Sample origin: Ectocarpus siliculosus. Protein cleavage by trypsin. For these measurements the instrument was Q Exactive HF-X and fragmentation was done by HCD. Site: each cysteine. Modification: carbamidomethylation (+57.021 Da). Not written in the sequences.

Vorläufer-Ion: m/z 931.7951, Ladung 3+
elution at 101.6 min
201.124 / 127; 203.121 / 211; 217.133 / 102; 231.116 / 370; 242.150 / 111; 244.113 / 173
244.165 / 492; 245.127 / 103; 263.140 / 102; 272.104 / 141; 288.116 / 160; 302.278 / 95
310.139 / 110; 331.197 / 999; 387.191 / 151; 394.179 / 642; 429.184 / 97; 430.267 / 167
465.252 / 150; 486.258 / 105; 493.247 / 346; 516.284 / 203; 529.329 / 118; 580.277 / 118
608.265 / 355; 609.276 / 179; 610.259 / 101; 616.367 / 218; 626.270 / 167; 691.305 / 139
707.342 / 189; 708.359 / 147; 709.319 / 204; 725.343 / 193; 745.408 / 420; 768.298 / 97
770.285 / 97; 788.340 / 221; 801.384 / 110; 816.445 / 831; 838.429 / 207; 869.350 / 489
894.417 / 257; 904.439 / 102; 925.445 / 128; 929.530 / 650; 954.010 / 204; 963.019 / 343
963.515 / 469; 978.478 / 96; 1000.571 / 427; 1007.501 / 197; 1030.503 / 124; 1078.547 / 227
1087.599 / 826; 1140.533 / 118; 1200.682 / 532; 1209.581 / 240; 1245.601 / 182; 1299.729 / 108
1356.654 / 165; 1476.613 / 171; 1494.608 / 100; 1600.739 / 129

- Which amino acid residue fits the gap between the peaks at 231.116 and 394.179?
  The distance between the peaks is 163.063, which fits the residue mass of tyrosine (Y), 163.063.

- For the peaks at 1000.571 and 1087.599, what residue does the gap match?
  Spacing 87.028 -> serine (S), residue mass 87.032.

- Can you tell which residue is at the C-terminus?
  Lysine, written K.

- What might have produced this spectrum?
  MVYVSECPPDSAGTVLSALAESVVSPK
Match probability: 0.99

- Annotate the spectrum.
  internal TV (201.124), a2+ (203.121), b2+ (231.116), y2+ (244.165), internal VY (263.140), internal PPD (310.139), y3+ (331.197), b3+ (394.179), y4+ (430.267), a4+ (465.252), b4+ (493.247), y5+ (529.329), b5+ (580.277), y6+ (616.367), b6-H2O+ (691.305), b6+ (709.319), y7+ (745.408), y8+ (816.445), b7+ (869.350), y9+ (929.530), y20-H2O++ (954.010), y20++ (963.019), y20++ isotope (963.515), y10+ (1000.571), y11+ (1087.599), y12+ (1200.682), b14-H2O+ (1476.613), b14+ (1494.608)

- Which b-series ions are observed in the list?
  b2, b3, b4, b5, b6, b7 and b14.